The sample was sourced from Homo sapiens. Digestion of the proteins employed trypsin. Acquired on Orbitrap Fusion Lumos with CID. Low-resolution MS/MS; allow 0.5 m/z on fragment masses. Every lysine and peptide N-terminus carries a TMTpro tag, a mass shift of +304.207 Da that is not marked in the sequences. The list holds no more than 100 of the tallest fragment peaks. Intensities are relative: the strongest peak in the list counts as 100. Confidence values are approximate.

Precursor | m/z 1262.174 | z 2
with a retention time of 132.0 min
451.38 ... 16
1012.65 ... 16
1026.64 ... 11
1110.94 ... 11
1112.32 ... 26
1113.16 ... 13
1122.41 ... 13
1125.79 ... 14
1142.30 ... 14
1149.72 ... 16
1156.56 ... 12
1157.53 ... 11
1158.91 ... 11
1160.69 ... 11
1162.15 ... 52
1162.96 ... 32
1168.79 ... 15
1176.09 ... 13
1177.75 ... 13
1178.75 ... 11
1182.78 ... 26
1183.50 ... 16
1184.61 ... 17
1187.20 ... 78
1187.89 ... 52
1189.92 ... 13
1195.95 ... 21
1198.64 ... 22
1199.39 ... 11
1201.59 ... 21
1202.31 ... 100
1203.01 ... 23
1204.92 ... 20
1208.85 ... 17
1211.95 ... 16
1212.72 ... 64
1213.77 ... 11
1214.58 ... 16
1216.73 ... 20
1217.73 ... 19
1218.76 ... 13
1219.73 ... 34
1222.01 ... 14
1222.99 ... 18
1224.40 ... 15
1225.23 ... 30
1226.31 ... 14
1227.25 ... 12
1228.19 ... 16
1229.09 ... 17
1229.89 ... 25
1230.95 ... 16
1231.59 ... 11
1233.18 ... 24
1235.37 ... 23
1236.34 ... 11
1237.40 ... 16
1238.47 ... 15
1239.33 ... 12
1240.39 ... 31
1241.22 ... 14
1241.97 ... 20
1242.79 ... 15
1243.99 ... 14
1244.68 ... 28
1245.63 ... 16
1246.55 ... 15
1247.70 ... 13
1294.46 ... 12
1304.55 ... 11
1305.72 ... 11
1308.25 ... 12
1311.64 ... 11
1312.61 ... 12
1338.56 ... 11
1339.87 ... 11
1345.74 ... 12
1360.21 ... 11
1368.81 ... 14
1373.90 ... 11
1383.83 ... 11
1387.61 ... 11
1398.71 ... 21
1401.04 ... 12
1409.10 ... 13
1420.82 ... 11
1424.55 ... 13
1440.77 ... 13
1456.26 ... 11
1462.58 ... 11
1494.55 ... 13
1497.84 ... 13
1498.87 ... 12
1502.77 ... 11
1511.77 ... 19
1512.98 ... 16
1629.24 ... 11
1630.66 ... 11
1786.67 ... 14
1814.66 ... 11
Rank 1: FFNANQWADIFQASGAK
Confidence in the match: probable, 90%
Explained intensity: 15%
Bond coverage: 6 of 16
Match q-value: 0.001
Source protein: Plasma alpha-L-fucosidase (FUCA2, Q9BTY2)
Protein's organism: Homo sapiens
Annotated peaks:
y1 451.38
y7 1012.65
y8 1125.79
y9 1240.39
y10 1311.64
y11 1497.84
b6 1026.64
b7 1212.72
b9 1398.71
b10 1511.77
a7 1184.61
b7 M+1 1213.77
y9 M+1 1241.22
y11 M+1 1498.87